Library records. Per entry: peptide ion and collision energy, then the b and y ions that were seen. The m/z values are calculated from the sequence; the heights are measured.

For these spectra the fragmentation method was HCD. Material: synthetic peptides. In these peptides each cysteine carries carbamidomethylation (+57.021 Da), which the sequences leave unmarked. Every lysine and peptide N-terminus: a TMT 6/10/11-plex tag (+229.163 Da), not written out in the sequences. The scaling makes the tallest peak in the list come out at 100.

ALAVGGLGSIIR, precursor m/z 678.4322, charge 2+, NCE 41
1068.6615,6 b(10)
1055.6571,44 y(11)
955.5774,39 b(9)
942.5731,50 y(10)
871.5359,33 y(9)
868.5453,25 b(8)
811.5239,17 b(7)
772.4676,46 y(8)
715.4461,10 y(7)
698.4398,75 b(6)
658.4246,4 y(6)
641.4184,19 b(5)
584.3969,37 b(4)
545.3406,10 y(5)
488.3191,4 y(4)
485.3285,82 b(3)
414.2914,70 b(2)
401.2871,6 y(3)
301.2073,100 b(1)
288.2030,11 y(2)
175.1190,83 y(1)

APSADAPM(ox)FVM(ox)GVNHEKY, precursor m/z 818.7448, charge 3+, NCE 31
1232.6183,4 b(10)
1222.6088,10 y(8)
1133.5498,5 b(9)
1077.5135,5 y(17)²⁺
1075.5734,24 y(7)
1018.5519,4 y(6)
986.4814,13 b(8)
958.4476,4 b(16)²⁺
919.4835,31 y(5)
893.9263,2 b(15)²⁺
892.4391,3 y(13)²⁺
856.9205,5 y(12)²⁺
839.4460,4 b(7)
805.4406,28 y(4)
742.3933,100 b(6)
734.8765,5 y(10)²⁺
671.3562,65 b(5)
668.3817,31 y(3)
661.3422,7 y(9)²⁺
611.8080,13 y(8)²⁺
556.3292,8 b(4)
539.3391,27 y(2)
538.2903,16 y(7)²⁺
509.7796,5 y(6)²⁺
485.2921,4 b(3)
460.2454,13 y(5)²⁺
403.2239,19 y(4)²⁺
301.2073,49 b(1)

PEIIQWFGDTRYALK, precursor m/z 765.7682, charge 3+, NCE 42
1726.9478,1 y(12)
1613.8638,2 y(11)
1485.8052,3 y(10)
1315.6884,5 b(9)
1299.7258,4 y(9)
1152.6575,3 y(8)
1143.6400,3 b(7)
996.5716,7 b(6)
985.0409,1 y(14)²⁺
980.6090,13 y(6)
920.5196,3 y(13)²⁺
868.4539,1 b(12)²⁺
863.9775,4 y(12)²⁺
810.4922,32 b(5)
807.4355,4 y(11)²⁺
786.9222,1 b(11)²⁺
743.4062,3 y(10)²⁺
723.4603,22 y(4)
682.4337,29 b(4)
650.3666,2 y(9)²⁺
576.8323,1 y(8)²⁺
569.3496,49 b(3)
560.3969,21 y(3)
548.3217,2 y(7)²⁺
490.8082,100 y(6)²⁺
489.3598,23 y(2)
456.2656,64 b(2)
440.2843,4 y(5)²⁺
376.2757,35 y(1)

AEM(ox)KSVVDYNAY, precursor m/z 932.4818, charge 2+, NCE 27
1563.7562,1 y(11)
1497.8024,3 b(9)
1334.7390,5 b(8)
1287.6782,3 y(9)
1219.7120,5 b(7)
1021.5753,1 b(5)
934.5432,2 b(4)
841.9448,82 b(11)²⁺
806.4263,83 b(10)²⁺
749.4048,26 b(9)²⁺
667.8732,100 b(8)²⁺
610.3597,24 b(7)²⁺
577.2853,1 b(3)
560.8254,13 b(6)²⁺
530.2245,1 y(4)
430.2499,9 b(2)
367.1612,1 y(3)
301.2073,4 b(1)
253.1183,1 y(2)